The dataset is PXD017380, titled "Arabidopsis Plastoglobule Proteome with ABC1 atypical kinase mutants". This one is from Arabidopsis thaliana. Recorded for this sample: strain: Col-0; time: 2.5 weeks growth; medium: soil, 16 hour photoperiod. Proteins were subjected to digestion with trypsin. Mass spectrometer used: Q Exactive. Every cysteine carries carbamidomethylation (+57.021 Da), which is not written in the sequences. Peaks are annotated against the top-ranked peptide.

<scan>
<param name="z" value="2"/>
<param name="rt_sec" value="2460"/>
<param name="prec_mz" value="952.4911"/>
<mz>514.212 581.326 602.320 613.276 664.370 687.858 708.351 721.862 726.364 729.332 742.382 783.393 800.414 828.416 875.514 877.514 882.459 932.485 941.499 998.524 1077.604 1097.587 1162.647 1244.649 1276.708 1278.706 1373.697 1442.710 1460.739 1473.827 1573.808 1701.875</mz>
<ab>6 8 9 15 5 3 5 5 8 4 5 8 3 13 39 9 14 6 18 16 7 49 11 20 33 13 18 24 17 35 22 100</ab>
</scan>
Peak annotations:
  729.33 b7
  828.42 b8 +V
  941.50 b9 +I
  998.52 b10 +G
  1097.59 b11 +V
  1244.65 b12 +F
  1373.70 b13 +E
  1460.74 b14 +S
  1573.81 b15 +L
  1701.88 b16 +Q
  1442.71 b14-H2O
  721.86 b14-H2O 2+
  800.41 a8
Proposed peptide: SKPETGEVIGVFESLQPS
Chance of being right: 0.99
Elemental formula: C84H134N20O30 | Monoisotopic mass: 1902.9575 Da | Share of listed intensity explained: 56% | Order taken from the database: S1-E7, P17-S18